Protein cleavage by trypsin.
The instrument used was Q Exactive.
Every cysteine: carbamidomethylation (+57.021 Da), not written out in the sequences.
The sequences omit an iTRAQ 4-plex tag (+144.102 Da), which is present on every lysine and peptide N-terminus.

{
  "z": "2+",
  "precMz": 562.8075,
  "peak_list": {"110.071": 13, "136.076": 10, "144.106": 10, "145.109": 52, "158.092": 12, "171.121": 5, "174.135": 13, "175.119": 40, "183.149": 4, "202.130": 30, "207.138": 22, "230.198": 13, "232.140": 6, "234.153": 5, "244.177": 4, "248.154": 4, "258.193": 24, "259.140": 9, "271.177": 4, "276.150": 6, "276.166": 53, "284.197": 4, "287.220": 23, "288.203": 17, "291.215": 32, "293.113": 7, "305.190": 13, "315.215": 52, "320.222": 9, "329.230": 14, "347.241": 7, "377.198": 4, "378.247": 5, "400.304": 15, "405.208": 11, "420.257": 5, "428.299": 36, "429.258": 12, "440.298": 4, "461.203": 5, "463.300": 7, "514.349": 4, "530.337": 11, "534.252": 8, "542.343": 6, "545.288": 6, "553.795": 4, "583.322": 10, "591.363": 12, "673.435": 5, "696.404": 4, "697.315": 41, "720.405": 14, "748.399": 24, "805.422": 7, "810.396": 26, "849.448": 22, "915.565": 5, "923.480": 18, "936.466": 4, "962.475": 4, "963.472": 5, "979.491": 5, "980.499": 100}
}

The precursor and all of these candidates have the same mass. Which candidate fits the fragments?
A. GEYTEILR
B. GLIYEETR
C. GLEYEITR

Answer: B

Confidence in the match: 99%
What each peak is: 276.166 -> y2, 145.109 -> intact tag, 315.215 -> b2, 697.315 -> y5, 175.119 -> y1, 428.299 -> b3, 202.130 -> b1, 810.396 -> y6, 287.220 -> a2, 849.448 -> b6, 923.480 -> y7, 400.304 -> a3, 720.405 -> b5, 174.135 -> a1, 158.092 -> y1-NH3, 591.363 -> b4, 405.208 -> y3, 136.076 -> imm(Y), 259.140 -> y2-NH3, 534.252 -> y4, 293.113 -> int YE